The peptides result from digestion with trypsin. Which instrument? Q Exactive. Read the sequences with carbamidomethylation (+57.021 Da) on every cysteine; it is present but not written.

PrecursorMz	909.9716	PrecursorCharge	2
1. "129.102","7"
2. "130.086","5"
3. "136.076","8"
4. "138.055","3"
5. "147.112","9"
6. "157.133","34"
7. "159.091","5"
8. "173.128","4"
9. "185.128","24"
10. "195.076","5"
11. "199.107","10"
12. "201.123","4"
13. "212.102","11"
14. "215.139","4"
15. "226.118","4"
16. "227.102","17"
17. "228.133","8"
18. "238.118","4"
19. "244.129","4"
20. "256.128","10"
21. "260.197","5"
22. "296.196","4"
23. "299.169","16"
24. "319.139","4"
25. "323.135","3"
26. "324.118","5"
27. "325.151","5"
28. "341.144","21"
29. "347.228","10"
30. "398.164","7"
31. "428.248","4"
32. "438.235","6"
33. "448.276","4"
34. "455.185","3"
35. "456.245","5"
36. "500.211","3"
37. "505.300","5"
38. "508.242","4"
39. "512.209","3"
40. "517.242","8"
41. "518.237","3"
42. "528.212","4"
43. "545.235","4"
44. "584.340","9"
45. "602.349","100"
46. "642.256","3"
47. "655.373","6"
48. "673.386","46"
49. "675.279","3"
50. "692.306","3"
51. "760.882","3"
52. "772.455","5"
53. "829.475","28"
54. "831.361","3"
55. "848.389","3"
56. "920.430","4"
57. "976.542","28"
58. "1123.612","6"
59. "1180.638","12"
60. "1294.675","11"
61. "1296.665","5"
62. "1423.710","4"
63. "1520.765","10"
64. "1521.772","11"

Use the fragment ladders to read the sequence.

The neutral mass calculated from the precursor m/z 909.9716 and charge 2+ is 1817.929 Da.

From a start of water plus a proton (19.018), the y ions read from the C-terminal end:
y1 147.112: +128.094 = K
y2 260.197: +113.085 = L/I
y3 347.228: +87.031 = S
y4 448.276: +101.048 = T
y5 505.300: +57.024 = G
y6 602.349: +97.049 = P
y7 673.386: +71.037 = A
y8 772.455: +99.069 = V
y9 829.475: +57.020 = G
y10 976.542: +147.067 = F
y11 1123.612: +147.070 = F
y12 1180.638: +57.026 = G
y13 1294.675: +114.037 = N
y14 1423.710: +129.035 = E
y15 1520.765: +97.055 = P
Last y -> MH+ (whole peptide): 298.17 = a stretch that the mass alone does not identify

Beginning at a proton (1.007), read the b ions from the N-terminus:
b2 185.128: +184.121 = maybe A + L/I; order not shown
b3 299.169: +114.041 = N

That gives {184.121}NPENGFFGVAPGTSLK; these steps do not settle the rest. I and L are not distinguished.

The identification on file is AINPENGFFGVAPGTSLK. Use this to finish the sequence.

AI weighs 184.121, for the gap of 184.121.
Whole peptide: calculated 1817.931 Da, measured 1817.929.

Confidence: confident
Annotation: 147.112 [y_1], 260.197 [y_2], 347.228 [y_3], 448.276 [y_4], 505.300 [y_5], 602.349 [y_6], 673.386 [y_7], 772.455 [y_8], 829.475 [y_9], 976.542 [y_10], 1123.612 [y_11], 1180.638 [y_12], 1294.675 [y_13], 1423.710 [y_14], 1520.765 [y_15], 760.882 [y_15++], 185.128 [b_2], 299.169 [b_3], 129.102 [y_1-H2O], 130.086 [y_1-NH3], 584.340 [y_6-H2O], 655.373 [y_7-H2O], 508.242 [b_5-NH3], 157.133 [a_2], 173.128 [internal SL-CO], 199.107 [internal PE-CO], 201.123 [internal SL], 212.102 [internal NP], 226.118 [internal APG], 227.102 [internal PE], 228.133 [internal IN], 238.118 [internal PGT-H2O], 256.128 [internal PGT], 319.139 [internal NGF], 323.135 [internal NPE-H2O], 341.144 [internal NPE], 398.164 [internal PENG], 455.185 [internal NPEN], 456.245 [internal PGTSL], 545.235 [internal PENGF], 692.306 [internal PENGFF], 1521.772 [y_15 M+1]